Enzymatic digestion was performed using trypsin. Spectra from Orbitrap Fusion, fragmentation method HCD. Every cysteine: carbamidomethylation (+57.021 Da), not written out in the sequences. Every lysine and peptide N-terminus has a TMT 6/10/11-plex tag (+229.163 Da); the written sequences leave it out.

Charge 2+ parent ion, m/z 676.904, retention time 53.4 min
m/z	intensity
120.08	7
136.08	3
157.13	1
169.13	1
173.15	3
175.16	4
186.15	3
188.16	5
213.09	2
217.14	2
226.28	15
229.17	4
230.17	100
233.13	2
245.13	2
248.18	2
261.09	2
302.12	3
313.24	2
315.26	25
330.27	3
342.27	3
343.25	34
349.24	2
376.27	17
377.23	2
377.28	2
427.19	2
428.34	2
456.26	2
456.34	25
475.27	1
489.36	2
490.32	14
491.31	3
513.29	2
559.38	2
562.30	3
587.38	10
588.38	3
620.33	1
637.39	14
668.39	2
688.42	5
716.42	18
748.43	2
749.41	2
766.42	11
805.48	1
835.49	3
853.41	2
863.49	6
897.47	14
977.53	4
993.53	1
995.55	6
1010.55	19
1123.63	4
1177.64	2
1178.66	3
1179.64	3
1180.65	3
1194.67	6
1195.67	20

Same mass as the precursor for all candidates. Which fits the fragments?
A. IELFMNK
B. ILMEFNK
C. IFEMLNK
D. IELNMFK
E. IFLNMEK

B

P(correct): 0.99
Annotation:
ion	m/z
y1+	376.27
y2+	490.32
y3+	637.39
y4+	766.42
y5+	897.47
y6+	1010.55
b1+	343.25
b2+	456.34
b3+	587.38
b4+	716.42
b5+	863.49
b6+	977.53
y4-H2O+	748.43
y4-NH3+	749.41
y6-NH3+	993.53
a1+	315.26
a2+	428.34
a3+	559.38
a4+	688.42
a5+	835.49
parent-NH3++	668.39
internal LM-CO	217.14
internal LM	245.13
internal ME	261.09
imm. F	120.08
tag ion	230.17